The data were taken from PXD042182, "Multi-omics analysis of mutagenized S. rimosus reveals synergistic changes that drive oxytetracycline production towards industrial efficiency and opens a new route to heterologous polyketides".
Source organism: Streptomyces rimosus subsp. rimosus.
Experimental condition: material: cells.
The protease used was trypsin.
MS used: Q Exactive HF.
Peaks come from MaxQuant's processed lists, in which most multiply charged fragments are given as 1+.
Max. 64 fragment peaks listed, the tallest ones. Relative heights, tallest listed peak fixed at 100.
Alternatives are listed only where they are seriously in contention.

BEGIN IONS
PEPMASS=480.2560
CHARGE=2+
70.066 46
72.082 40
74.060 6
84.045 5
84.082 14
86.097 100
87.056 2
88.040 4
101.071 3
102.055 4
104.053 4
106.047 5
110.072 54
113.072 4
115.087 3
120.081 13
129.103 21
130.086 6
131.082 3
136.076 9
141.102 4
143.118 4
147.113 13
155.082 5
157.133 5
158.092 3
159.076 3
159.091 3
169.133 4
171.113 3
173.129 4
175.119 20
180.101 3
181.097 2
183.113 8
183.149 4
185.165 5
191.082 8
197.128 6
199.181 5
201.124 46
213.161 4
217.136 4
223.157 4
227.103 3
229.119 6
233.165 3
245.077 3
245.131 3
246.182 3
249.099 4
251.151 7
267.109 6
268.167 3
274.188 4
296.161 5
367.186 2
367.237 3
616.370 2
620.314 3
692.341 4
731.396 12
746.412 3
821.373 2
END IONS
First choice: DLDELGAVK (95%)
Formula: C41H70N10O16 | Calculated mass: 958.4971 Da | Precursor error: +0.3 ppm | Backbone bonds with an ion: 4 of 8 | Protein's organism: Streptomyces rimosus | Order not shown by the fragments: D1-L2, E4-A7
Peak assignments: 86.10 [imm L/I]; 201.12 [a(2)]; 72.08 [imm V]; 129.10 [y(1)-H2O]; 84.08 [imm K-NH3]; 147.11 [y(1)]; 731.40 [y(7)]; 229.12 [b(2)]; 130.09 [y(1)-NH3]; 84.05 [imm E-H2O]; 102.06 [imm E]; 88.04 [a(1)]; 246.18 [y(2)]; 616.37 [y(6)]